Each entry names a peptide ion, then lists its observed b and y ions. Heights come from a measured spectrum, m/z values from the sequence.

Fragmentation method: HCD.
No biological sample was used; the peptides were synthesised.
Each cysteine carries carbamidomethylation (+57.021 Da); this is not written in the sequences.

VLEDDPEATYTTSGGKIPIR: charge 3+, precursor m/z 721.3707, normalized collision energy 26
mz = 175.119; RelativeIntensity = 10; ion = y1 / mz = 213.160; RelativeIntensity = 350; ion = b2 / mz = 342.202; RelativeIntensity = 50; ion = b3 / mz = 385.256; RelativeIntensity = 90; ion = y3 / mz = 457.229; RelativeIntensity = 30; ion = b4 / mz = 572.256; RelativeIntensity = 100; ion = b5 /
mz = 596.838; RelativeIntensity = 60; ion = y11^2+ / mz = 647.362; RelativeIntensity = 70; ion = y12^2+ / mz = 682.880; RelativeIntensity = 70; ion = y13^2+ / mz = 740.478; RelativeIntensity = 30; ion = y7 / mz = 747.402; RelativeIntensity = 70; ion = y14^2+ / mz = 795.928; RelativeIntensity = 769; ion = y15^2+ /
mz = 827.510; RelativeIntensity = 30; ion = y8 / mz = 853.441; RelativeIntensity = 190; ion = y16^2+ / mz = 910.955; RelativeIntensity = 410; ion = y17^2+ / mz = 928.557; RelativeIntensity = 40; ion = y9 / mz = 975.476; RelativeIntensity = 999; ion = y18^2+ / mz = 1029.605; RelativeIntensity = 50; ion = y10 /
mz = 1032.018; RelativeIntensity = 120; ion = y19^2+ / mz = 1192.668; RelativeIntensity = 40; ion = y11 / mz = 1293.716; RelativeIntensity = 40; ion = y12 / mz = 1364.753; RelativeIntensity = 10; ion = y13

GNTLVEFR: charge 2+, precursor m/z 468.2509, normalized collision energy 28
mz = 172.072; RelativeIntensity = 160; ion = b2 / mz = 175.119; RelativeIntensity = 160; ion = y1 / mz = 273.119; RelativeIntensity = 210; ion = b3 / mz = 322.187; RelativeIntensity = 230; ion = y2 / mz = 386.203; RelativeIntensity = 30; ion = b4 / mz = 439.740; RelativeIntensity = 939; ion = y7^2+ /
mz = 451.230; RelativeIntensity = 450; ion = y3 / mz = 550.298; RelativeIntensity = 999; ion = y4 / mz = 663.382; RelativeIntensity = 400; ion = y5 / mz = 764.430; RelativeIntensity = 280; ion = y6

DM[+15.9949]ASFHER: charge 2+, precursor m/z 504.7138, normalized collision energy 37
mz = 175.119; RelativeIntensity = 559; ion = y1 / mz = 263.070; RelativeIntensity = 380; ion = b2 / mz = 294.648; RelativeIntensity = 30; ion = y4^2+ / mz = 304.162; RelativeIntensity = 250; ion = y2 / mz = 334.107; RelativeIntensity = 100; ion = b3 / mz = 338.164; RelativeIntensity = 120; ion = y5^2+ /
mz = 373.683; RelativeIntensity = 140; ion = y6^2+ / mz = 441.220; RelativeIntensity = 370; ion = y3 / mz = 447.200; RelativeIntensity = 30; ion = y7^2+ / mz = 588.289; RelativeIntensity = 390; ion = y4 / mz = 675.321; RelativeIntensity = 819; ion = y5 / mz = 746.358; RelativeIntensity = 999; ion = y6

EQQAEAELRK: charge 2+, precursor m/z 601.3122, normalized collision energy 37
mz = 147.113; RelativeIntensity = 60; ion = y1 / mz = 258.108; RelativeIntensity = 300; ion = b2 / mz = 303.214; RelativeIntensity = 140; ion = y2 / mz = 308.692; RelativeIntensity = 40; ion = y5^2+ / mz = 373.214; RelativeIntensity = 20; ion = y6^2+ / mz = 386.167; RelativeIntensity = 70; ion = b3 /
mz = 408.732; RelativeIntensity = 40; ion = y7^2+ / mz = 416.298; RelativeIntensity = 460; ion = y3 / mz = 457.204; RelativeIntensity = 30; ion = b4 / mz = 472.762; RelativeIntensity = 30; ion = y8^2+ / mz = 545.341; RelativeIntensity = 270; ion = y4 / mz = 616.378; RelativeIntensity = 759; ion = y5 /
mz = 745.420; RelativeIntensity = 699; ion = y6 / mz = 816.457; RelativeIntensity = 999; ion = y7 / mz = 944.516; RelativeIntensity = 639; ion = y8

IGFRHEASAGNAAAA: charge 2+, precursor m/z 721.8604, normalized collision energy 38
mz = 161.092; RelativeIntensity = 80; ion = y2 / mz = 406.214; RelativeIntensity = 100; ion = b7^2+ / mz = 449.730; RelativeIntensity = 200; ion = b8^2+ / mz = 474.282; RelativeIntensity = 60; ion = b4 / mz = 485.249; RelativeIntensity = 110; ion = b9^2+ / mz = 513.759; RelativeIntensity = 330; ion = b10^2+ /
mz = 570.781; RelativeIntensity = 999; ion = b11^2+ / mz = 606.299; RelativeIntensity = 579; ion = b12^2+ / mz = 611.341; RelativeIntensity = 70; ion = b5 / mz = 740.384; RelativeIntensity = 120; ion = b6 / mz = 811.421; RelativeIntensity = 130; ion = b7 / mz = 898.453; RelativeIntensity = 50; ion = b8 /
mz = 969.490; RelativeIntensity = 80; ion = b9 / mz = 1026.512; RelativeIntensity = 100; ion = b10 / mz = 1140.554; RelativeIntensity = 70; ion = b11

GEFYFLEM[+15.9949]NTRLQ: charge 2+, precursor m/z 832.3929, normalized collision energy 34
mz = 147.076; RelativeIntensity = 320; ion = y1 / mz = 187.071; RelativeIntensity = 559; ion = b2 / mz = 260.160; RelativeIntensity = 170; ion = y2 / mz = 334.140; RelativeIntensity = 999; ion = b3 / mz = 416.262; RelativeIntensity = 260; ion = y3 / mz = 497.203; RelativeIntensity = 120; ion = b4 /
mz = 517.309; RelativeIntensity = 230; ion = y4 / mz = 631.352; RelativeIntensity = 310; ion = y5 / mz = 644.271; RelativeIntensity = 80; ion = b5 / mz = 778.388; RelativeIntensity = 310; ion = y6 / mz = 907.430; RelativeIntensity = 549; ion = y7 / mz = 1020.514; RelativeIntensity = 639; ion = y8 /
mz = 1167.583; RelativeIntensity = 410; ion = y9 / mz = 1330.646; RelativeIntensity = 170; ion = y10

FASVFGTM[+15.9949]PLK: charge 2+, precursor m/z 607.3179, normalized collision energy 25
mz = 147.113; RelativeIntensity = 70; ion = y1 / mz = 219.113; RelativeIntensity = 450; ion = b2 / mz = 306.145; RelativeIntensity = 250; ion = b3 / mz = 357.250; RelativeIntensity = 130; ion = y3 / mz = 405.213; RelativeIntensity = 200; ion = b4 / mz = 454.749; RelativeIntensity = 20; ion = y8^2+ /
mz = 498.265; RelativeIntensity = 50; ion = y9^2+ / mz = 504.285; RelativeIntensity = 30; ion = y4 / mz = 533.784; RelativeIntensity = 10; ion = y10^2+ / mz = 552.282; RelativeIntensity = 30; ion = b5 / mz = 605.333; RelativeIntensity = 70; ion = y5 / mz = 662.354; RelativeIntensity = 519; ion = y6 /
mz = 809.423; RelativeIntensity = 999; ion = y7 / mz = 908.491; RelativeIntensity = 160; ion = y8 / mz = 995.523; RelativeIntensity = 539; ion = y9 / mz = 1066.560; RelativeIntensity = 70; ion = y10